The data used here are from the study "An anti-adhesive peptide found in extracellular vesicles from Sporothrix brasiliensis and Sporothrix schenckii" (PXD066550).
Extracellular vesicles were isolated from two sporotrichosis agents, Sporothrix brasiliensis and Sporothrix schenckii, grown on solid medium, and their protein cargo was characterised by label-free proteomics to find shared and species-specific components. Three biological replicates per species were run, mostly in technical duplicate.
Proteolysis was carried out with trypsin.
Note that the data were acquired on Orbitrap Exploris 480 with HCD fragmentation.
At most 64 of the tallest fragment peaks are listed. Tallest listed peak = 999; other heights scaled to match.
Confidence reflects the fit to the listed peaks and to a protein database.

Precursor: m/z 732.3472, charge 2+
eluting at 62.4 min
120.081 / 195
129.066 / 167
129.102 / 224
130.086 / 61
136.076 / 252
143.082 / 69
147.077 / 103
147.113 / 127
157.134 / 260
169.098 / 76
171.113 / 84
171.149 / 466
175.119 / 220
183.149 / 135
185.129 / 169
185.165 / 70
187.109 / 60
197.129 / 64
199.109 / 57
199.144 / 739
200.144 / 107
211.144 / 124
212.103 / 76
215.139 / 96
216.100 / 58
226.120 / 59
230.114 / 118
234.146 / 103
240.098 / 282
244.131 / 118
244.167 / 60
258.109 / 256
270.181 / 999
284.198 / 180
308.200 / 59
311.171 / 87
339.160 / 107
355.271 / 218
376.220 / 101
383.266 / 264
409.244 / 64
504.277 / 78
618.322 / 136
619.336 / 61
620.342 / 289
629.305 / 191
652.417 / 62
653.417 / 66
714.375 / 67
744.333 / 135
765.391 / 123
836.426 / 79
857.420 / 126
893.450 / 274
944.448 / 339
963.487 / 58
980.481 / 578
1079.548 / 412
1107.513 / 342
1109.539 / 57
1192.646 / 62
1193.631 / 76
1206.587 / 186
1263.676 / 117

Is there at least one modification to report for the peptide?
No, none to report.

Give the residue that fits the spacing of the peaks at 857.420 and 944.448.
It works out to 87.028, which fits serine (S) (residue mass 87.032).

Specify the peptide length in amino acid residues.
Its length is 11 residues.

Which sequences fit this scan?
EQVYSIDQYYR - high

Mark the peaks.
- 136.076: immonium Y
- 175.119: y1
- 230.114: a2
- 240.098: b2-H2O
- 258.109: b2
- 629.305: y4
- 744.333: y5
- 857.420: y6
- 944.448: y7
- 1107.513: y8
- 1206.587: y9

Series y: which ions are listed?
y1, y4, y5, y6, y7, y8 and y9.

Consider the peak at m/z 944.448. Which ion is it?
What appears at m/z 944.448 is y7, namely the last 7 residues (SIDQYYR), charge 1+.

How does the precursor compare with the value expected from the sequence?
Taking 732.3437 as the calculated m/z, the error equals +4.8 ppm.

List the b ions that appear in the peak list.
b2.